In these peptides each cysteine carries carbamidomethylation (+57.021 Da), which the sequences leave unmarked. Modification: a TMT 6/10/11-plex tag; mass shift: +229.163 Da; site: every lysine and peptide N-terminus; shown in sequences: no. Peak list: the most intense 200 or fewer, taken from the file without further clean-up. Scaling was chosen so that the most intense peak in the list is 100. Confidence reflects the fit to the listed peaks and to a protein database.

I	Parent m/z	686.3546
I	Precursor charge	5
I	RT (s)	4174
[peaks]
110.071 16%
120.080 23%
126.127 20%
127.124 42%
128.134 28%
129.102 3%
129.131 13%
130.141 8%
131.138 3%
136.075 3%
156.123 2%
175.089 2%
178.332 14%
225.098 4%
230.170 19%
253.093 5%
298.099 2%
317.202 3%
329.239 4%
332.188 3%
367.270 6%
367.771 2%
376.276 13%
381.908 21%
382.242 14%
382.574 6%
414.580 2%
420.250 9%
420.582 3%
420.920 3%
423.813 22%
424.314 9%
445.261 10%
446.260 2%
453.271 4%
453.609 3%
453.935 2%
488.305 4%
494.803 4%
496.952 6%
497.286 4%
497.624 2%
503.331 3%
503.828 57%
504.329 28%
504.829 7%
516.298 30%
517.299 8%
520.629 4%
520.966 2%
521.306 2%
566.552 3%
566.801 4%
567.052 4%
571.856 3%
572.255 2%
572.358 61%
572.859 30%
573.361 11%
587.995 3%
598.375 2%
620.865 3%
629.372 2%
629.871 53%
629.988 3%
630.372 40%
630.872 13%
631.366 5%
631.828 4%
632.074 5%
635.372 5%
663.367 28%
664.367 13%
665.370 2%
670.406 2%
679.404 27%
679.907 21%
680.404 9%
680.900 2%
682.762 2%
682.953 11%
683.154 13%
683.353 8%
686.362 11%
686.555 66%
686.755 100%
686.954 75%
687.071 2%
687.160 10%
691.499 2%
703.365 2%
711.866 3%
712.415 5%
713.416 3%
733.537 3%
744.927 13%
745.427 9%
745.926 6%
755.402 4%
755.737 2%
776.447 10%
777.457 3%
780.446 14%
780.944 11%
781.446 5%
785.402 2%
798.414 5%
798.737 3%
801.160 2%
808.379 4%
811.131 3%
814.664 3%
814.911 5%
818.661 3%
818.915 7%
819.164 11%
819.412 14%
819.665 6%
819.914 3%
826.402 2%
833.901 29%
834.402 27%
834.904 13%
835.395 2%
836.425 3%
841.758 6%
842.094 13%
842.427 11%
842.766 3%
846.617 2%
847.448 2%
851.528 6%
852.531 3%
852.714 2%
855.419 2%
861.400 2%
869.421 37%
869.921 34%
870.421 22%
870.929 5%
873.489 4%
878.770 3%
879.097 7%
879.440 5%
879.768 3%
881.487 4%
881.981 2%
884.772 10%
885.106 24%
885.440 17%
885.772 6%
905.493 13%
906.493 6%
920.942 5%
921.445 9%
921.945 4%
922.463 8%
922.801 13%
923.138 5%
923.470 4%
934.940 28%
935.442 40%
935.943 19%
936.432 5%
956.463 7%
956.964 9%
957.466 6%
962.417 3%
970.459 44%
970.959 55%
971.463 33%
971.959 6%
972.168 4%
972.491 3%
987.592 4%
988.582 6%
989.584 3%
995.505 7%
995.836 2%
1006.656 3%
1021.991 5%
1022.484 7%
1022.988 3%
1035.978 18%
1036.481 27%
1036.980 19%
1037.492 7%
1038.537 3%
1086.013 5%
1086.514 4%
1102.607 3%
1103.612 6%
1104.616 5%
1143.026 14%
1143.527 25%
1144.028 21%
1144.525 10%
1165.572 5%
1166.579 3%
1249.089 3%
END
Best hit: SQAFIEMETREDAMAMVDHCLKK [very high, 99%]
Modifications: only the fixed ones; Precursor mass error: -0.3 ppm; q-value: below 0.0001; Protein's organism: Homo sapiens
Fragment matches:
376.276  y1
733.537  y2
367.270  y2^2+
846.617  y3
423.813  y3^2+
1006.656  y4
503.828  y4^2+
572.358  y5^2+
381.908  y5^3+
629.871  y6^2+
420.250  y6^3+
679.404  y7^2+
453.271  y7^3+
744.927  y8^2+
496.952  y8^3+
780.446  y9^2+
520.629  y9^3+
881.487  y11^2+
587.995  y11^3+
841.758  y17^3+
884.772  y18^3+
922.463  y19^3+
317.202  b1
445.261  b2
516.298  b3
663.367  b4
776.447  b5
905.493  b6
1165.572  b8
711.866  b10^2+
833.901  b12^2+
869.421  b13^2+
934.940  b14^2+
970.459  b15^2+
1035.978  b16^2+
1143.026  b18^2+
620.865  y6-18^2+
670.406  y7-18^2+
488.305  a3
635.372  a4
682.953  precursor-17^5+
225.098  int DH-28
253.093  int DH
298.099  int HC
110.071  imm H
120.080  imm F
230.170  cleaved tag
126.127  tag reporter
127.124  tag reporter
128.134  tag reporter
129.131  tag reporter
130.141  tag reporter
131.138  tag reporter
367.771  y2^2+ isotope
382.242  y5^3+ isotope
382.574  y5^3+ 2nd isotope
420.582  y6^3+ isotope
420.920  y6^3+ 2nd isotope
424.314  y3^2+ isotope
446.260  b2 isotope
453.609  y7^3+ isotope
497.286  y8^3+ isotope
497.624  y8^3+ 2nd isotope
504.329  y4^2+ isotope
504.829  y4^2+ 2nd isotope
517.299  b3 isotope
520.966  y9^3+ isotope
572.859  y5^2+ isotope
573.361  y5^2+ 2nd isotope
630.372  y6^2+ isotope
630.872  y6^2+ 2nd isotope
664.367  b4 isotope
665.370  b4 2nd isotope
679.907  y7^2+ isotope
680.404  y7^2+ 2nd isotope
680.900  y7^2+ 3rd isotope
683.154  precursor-17^5+ isotope
683.353  precursor-17^5+ 2nd isotope
745.427  y8^2+ isotope
745.926  y8^2+ 2nd isotope
777.457  b5 isotope
780.944  y9^2+ isotope
781.446  y9^2+ 2nd isotope
834.402  b12^2+ isotope
834.904  b12^2+ 2nd isotope
842.094  y17^3+ isotope
842.427  y17^3+ 2nd isotope
842.766  y17^3+ 3rd isotope
869.921  b13^2+ isotope
870.421  b13^2+ 2nd isotope
870.929  b13^2+ 3rd isotope
881.981  y11^2+ isotope
885.106  y18^3+ isotope
885.440  y18^3+ 2nd isotope
885.772  y18^3+ 3rd isotope
906.493  b6 isotope
922.801  y19^3+ isotope
923.138  y19^3+ 2nd isotope
923.470  y19^3+ 3rd isotope
935.442  b14^2+ isotope
935.943  b14^2+ 2nd isotope
970.959  b15^2+ isotope
971.463  b15^2+ 2nd isotope
971.959  b15^2+ 3rd isotope
1036.481  b16^2+ isotope
1036.980  b16^2+ 2nd isotope
1143.527  b18^2+ isotope
1144.028  b18^2+ 2nd isotope
1144.525  b18^2+ 3rd isotope
1166.579  b8 isotope

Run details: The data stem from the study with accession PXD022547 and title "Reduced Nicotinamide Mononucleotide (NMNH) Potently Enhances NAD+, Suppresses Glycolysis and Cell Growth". Material from Homo sapiens was analysed. Sample details: material: cultured cells. Digestion protease: trypsin. Which instrument and fragmentation? Orbitrap Fusion Lumos and HCD.